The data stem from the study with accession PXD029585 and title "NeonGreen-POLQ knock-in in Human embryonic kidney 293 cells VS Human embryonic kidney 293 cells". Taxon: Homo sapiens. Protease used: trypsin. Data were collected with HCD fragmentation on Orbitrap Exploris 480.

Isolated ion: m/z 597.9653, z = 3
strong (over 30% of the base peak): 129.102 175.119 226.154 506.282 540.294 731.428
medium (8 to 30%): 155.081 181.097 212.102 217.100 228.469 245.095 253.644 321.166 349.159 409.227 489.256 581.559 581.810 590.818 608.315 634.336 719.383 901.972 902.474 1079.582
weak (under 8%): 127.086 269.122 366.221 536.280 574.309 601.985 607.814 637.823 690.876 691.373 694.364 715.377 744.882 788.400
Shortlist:
1. SSETLTFKRPEGM[+15.9949]HR: fairly confident
Modified residues: oxidation on M13; Monoisotopic mass: 1790.8734 Da; Error: +0.4 ppm; Share of listed intensity explained: 8%; Protein: DNA methyltransferase 1-associated protein 1 (DMAP1, Q9NPF5); Location: 41-55; Taxon: Homo sapiens
Fragment annotation:
y1	175.119
y11²⁺	694.364
y12²⁺	744.882
b10²⁺	574.309
y10²⁺	637.823
Likely co-fragmented peptide: M[+15.9949]PGGPKPGGGPGLSTPGGHPKPPHR, 4+, precursor 597.31. Ions: b2 245.095, y3 409.227, y4 506.282, y6 731.428, y10 1079.582